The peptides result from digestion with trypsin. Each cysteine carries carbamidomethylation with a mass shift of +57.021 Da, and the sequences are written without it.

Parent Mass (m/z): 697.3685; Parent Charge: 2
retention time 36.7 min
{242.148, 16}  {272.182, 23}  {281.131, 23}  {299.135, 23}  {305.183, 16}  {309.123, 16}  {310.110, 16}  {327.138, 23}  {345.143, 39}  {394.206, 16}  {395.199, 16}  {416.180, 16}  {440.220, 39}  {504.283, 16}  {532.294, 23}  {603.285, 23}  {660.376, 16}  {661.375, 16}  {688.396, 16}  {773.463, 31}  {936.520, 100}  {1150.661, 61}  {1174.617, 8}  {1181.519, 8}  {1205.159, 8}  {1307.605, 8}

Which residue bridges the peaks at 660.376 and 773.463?
Here the gap is 113.087, a match for leucine or isoleucine (L/I) with its residue mass of 113.084.

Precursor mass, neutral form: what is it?
That works out to 1392.722 Da: (m/z − 1.00728) × 2.

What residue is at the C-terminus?
Lysine, K.

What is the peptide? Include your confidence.
ENTIYLQVQTGK
Certainty: confident

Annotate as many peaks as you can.
m/z 242.148: int(LQ)
m/z 305.183: y3
m/z 327.138: b3-H2O
m/z 345.143: b3
m/z 440.220: b4-H2O
m/z 504.283: int(YLQV)
m/z 603.285: b5-H2O
m/z 660.376: y6
m/z 773.463: y7
m/z 936.520: y8
m/z 1150.661: y10

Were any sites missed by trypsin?
The peptide contains none.

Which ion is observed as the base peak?
That peak, m/z 936.520, is y8: the last 8 residues (YLQVQTGK), charge 1+.

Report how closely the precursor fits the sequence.
The calculated m/z is 697.3697, so the error is -1.8 ppm.

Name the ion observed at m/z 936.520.
You are looking at y8 at m/z 936.520, which corresponds to the last 8 residues (YLQVQTGK), charge 1+.